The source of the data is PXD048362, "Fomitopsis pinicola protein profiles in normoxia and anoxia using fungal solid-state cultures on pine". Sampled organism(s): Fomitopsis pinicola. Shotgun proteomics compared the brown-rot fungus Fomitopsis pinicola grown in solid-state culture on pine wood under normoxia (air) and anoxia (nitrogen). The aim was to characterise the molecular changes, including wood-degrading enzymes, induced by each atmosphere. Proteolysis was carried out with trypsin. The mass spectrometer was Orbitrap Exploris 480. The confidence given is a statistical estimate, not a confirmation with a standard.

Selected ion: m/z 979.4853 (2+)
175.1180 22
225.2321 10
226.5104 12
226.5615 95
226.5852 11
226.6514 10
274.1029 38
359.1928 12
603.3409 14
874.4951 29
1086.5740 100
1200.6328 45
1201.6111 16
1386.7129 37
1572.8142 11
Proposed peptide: TGDIGQWNPDGTLSLIDR [fairly confident, 90%]
Elemental formula: C84H132N24O30 | Monoisotopic mass: 1956.9541 Da | Intensity explained: 64% | Cleavages seen: 7 of 17 | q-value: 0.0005 | Protein match: AMP-dependent synthetase/ligase domain-containing protein (FOMPIDRAFT_1025485, S8DUH5) | Protein positions: 476-493 | Neutral mass: 1956.956 Da
Matched peaks:
1086.5740 y10
1200.6328 y11
274.1029 b3
1386.7129 y12
874.4951 y8
175.1180 y1
603.3409 y5
359.1928 internal GTLS